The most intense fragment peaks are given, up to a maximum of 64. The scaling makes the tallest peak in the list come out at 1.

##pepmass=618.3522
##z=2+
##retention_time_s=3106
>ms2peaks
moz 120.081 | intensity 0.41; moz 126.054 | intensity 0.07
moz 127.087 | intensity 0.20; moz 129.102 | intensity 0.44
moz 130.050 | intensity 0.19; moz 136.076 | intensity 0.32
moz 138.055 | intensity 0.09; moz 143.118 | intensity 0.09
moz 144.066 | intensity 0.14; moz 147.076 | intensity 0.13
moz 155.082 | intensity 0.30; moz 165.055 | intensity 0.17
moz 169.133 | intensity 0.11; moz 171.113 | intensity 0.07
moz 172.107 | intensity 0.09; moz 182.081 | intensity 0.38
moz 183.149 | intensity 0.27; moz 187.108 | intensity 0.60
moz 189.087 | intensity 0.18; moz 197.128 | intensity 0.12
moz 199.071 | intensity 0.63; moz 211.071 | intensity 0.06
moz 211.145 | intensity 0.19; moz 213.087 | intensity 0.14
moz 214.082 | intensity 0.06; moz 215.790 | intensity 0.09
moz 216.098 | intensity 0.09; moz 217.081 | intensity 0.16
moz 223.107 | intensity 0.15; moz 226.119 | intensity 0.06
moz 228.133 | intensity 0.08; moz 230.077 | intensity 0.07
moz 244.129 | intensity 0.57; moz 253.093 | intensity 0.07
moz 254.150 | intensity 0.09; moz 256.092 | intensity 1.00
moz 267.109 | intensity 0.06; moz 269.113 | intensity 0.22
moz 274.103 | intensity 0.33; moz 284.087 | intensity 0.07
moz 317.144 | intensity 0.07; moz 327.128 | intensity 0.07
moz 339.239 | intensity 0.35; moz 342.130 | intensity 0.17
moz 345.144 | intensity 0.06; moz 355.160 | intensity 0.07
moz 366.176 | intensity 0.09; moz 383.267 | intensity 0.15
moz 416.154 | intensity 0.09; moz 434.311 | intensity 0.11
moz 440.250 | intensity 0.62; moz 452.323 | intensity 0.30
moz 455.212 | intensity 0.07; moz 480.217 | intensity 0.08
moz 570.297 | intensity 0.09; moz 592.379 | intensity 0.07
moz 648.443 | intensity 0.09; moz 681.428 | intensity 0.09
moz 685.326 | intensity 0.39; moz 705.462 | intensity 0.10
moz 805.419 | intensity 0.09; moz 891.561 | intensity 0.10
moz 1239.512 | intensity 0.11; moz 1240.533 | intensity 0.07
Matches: {"DTGAPIKIPVGPA": "high"}
Molecular formula: C56H94N14O17
Theoretical neutral mass: 1234.6921 Da
Share of listed intensity explained: 44%
Residues the ladder does not order: D1-T2, P5-I6, K7-I8, P9-V10, P12-A13
Interpreted peaks:
- y2, 187.11
- a2, 189.09
- b2-H2O, 199.07
- b2, 217.08
- y3-H2O, 226.12
- y3, 244.13
- internal PVG, 254.15
- b3-H2O, 256.09
- b3, 274.10
- a4, 317.14
- b4-H2O, 327.13
- internal PIK, 339.24
- b4, 345.14
- y5, 440.25
- internal PIKI, 452.32
- internal PIKIPV, 648.44
- y7, 681.43
- y9, 891.56

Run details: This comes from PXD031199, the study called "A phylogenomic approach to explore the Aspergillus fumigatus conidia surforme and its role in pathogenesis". The sample: material: conidial surface peptides (trypsin shaving); medium: potato dextrose agar. The digestion used trypsin. The experiment used Q Exactive HF as its mass spectrometer.